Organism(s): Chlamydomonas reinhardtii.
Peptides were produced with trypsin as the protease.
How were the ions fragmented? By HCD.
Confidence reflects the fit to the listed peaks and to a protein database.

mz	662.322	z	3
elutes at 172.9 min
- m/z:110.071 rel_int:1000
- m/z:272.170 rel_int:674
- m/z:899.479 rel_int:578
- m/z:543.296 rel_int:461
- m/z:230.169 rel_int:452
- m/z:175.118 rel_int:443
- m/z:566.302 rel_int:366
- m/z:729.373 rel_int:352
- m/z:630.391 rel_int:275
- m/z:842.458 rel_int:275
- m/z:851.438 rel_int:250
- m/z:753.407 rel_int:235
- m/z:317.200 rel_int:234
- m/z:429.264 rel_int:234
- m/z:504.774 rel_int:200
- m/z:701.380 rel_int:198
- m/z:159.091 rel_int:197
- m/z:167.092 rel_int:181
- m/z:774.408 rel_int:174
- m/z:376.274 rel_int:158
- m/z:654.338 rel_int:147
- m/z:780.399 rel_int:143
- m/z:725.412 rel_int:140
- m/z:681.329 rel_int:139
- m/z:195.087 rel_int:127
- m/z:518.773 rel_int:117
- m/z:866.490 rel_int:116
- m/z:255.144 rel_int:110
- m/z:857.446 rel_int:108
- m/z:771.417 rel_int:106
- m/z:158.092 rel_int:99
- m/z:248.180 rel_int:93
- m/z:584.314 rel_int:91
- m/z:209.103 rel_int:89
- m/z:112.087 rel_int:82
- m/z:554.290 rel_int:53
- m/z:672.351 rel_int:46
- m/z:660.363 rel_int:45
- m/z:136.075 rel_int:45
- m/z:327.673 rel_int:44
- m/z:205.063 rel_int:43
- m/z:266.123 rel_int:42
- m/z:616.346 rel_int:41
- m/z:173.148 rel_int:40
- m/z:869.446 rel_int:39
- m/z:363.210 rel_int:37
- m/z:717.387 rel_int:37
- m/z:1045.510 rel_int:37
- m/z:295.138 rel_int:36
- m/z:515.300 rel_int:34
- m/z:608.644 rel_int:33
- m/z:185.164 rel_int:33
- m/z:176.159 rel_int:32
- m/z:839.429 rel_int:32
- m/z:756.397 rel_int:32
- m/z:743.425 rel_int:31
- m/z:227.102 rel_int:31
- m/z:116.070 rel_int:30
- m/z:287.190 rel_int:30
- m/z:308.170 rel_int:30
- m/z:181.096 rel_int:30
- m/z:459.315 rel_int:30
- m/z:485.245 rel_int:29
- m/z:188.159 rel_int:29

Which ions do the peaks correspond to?
Imm-H 110.071, Imm-R-NH3 112.087, y1-NH3 158.092, Imm-W 159.091, internal GH-CO 167.092, y1 175.118, internal GH 195.087, internal HA 209.103, internal PE 227.102, tag ion 230.169, y2-NH3 255.144, internal GHA 266.123, y2 272.170, internal LGH 308.170, b1 317.200, a3 515.300, b7++ 518.773, b3 543.296, b8++ 554.290, y6-H3PO4 566.302, y7-H3PO4 681.329, a4 701.380, b4 729.373, y8-H3PO4 780.399, b5 842.458, y9-H3PO4 851.438, b6 899.479, y11-H3PO4 1045.510

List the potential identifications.
#1 [TMT6plex]-SPEWLGHAVDGGPT[Phospho]PR	0.99

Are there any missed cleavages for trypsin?
No site was missed.

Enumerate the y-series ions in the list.
y1 and y2.